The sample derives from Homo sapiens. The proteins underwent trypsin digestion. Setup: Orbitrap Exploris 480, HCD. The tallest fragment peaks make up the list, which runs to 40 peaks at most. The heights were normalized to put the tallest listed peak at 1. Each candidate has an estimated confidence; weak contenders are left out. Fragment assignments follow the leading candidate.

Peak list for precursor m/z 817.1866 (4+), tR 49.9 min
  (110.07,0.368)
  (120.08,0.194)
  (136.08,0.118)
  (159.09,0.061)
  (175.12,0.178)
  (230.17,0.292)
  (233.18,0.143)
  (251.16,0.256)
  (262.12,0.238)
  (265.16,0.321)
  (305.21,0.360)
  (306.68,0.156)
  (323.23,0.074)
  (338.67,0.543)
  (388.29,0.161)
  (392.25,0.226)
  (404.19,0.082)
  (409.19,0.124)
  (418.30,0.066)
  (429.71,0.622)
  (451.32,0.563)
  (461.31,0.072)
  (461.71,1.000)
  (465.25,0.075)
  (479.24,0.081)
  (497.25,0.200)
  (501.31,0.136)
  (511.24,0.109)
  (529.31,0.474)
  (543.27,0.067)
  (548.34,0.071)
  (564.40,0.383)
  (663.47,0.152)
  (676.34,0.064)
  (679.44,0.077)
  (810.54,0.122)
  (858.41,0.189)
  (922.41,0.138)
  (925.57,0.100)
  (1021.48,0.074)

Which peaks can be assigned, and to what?
* 110.07 = immonium H
* 120.08 = immonium F
* 265.16 = b2^2
* 305.21 = cleaved tag
* 338.67 = b3^2
* 392.25 = b1
* 404.19 = b4^2
* 451.32 = y1
* 461.71 = b5^2
* 501.31 = a2
* 511.24 = b6^2
* 529.31 = b2
* 548.34 = K[TMTpro]D internal
* 564.40 = y2
* 663.47 = y3
* 676.34 = b3
* 679.44 = y6^2
* 810.54 = y4
* 858.41 = b5-64
* 922.41 = b5
* 925.57 = y5
* 1021.48 = b6

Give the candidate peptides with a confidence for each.
[TMTpro]-SHM[Oxidation]MDVQGSTQDSAIK[TMTpro]DFVLK[TMTpro] (confident)

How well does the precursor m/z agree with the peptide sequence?
Calculated m/z 817.1899 implies an error of -4.0 ppm.

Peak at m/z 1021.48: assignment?
m/z 1021.48 is b6: the first 6 residues (SHMMDV), charge 1+.

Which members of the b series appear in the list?
b1, b2, b3, b4, b5 and b6.

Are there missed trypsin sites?
Missed after K16; count 1.